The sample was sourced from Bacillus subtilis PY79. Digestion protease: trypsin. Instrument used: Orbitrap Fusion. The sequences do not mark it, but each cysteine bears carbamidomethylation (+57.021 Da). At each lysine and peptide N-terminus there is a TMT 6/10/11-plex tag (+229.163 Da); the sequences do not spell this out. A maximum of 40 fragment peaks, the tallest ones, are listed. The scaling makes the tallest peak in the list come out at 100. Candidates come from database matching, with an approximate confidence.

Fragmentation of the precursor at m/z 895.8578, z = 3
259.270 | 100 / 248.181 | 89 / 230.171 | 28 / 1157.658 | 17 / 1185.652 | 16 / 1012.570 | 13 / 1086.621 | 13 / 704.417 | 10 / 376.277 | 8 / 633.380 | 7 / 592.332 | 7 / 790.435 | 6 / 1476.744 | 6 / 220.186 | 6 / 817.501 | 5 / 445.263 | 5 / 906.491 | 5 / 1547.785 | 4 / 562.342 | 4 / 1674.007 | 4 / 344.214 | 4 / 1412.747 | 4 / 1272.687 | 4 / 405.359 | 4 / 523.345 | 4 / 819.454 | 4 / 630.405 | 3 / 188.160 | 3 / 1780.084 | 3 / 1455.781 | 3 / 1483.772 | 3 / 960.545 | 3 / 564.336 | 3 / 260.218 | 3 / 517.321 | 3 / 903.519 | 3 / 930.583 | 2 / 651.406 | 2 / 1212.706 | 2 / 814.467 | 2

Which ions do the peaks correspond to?
y1 (376.277), y2 (523.345), y3 (651.406), y4 (814.467), y6 (1012.570), y11 (1780.084), b1 (344.214), b2 (445.263), b3 (592.332), b5 (819.454), b6 (906.491), b11 (1674.007), b9-18 (1185.652), a3 (564.336), tag ion (230.171)

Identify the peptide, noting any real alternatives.
NTFINSPSLLKPTYQFK (secure)

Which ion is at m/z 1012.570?
Ion: y6. m/z: 1012.570. Corresponds to the last 6 residues (PTYQFK), charge 1+.

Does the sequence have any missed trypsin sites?
No, none.